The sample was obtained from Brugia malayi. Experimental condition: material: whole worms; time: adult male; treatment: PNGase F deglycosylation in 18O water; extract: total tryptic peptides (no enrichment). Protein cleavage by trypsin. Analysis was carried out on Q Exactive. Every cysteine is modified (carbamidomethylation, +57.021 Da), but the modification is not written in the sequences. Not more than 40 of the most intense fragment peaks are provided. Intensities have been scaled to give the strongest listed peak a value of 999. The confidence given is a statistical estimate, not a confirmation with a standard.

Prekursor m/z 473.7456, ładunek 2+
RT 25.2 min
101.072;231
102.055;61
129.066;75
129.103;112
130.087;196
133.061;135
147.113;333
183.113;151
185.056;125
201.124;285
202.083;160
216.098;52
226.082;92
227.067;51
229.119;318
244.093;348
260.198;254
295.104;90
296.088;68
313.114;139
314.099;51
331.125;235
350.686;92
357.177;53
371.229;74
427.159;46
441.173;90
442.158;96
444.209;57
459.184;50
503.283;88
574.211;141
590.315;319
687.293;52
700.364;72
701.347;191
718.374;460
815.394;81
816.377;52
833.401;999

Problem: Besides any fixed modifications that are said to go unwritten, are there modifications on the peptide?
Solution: No modification to report.

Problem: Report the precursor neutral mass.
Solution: The m/z less the proton mass (1.00728), all multiplied by 2, is 945.477 Da.

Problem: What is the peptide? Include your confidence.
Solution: IDQSNEIK
Confidence: 99%
Next best: none in contention

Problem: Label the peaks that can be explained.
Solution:
ion	m/z
imm Q	101.07
imm E	102.06
y1-H2O	129.10
y1-NH3	130.09
y1	147.11
a2	201.12
internal SN	202.08
internal QS	216.10
b2	229.12
internal DQ	244.09
y2	260.20
internal DQS-H2O	313.11
internal DQS	331.13
y6-H2O++	350.69
b3	357.18
y3-H2O	371.23
b4	444.21
internal QSNE	459.18
y4	503.28
y5	590.32
b6	687.29
y6-H2O	700.36
y6-NH3	701.35
y6	718.37
y7-H2O	815.39
y7-NH3	816.38
y7	833.40

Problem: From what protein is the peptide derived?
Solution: Bm5950, isoform a (Bm5950, A0A0J9XPZ5), residues 61 to 68.

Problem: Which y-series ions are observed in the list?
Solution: y1, y2, y4, y5, y6 and y7.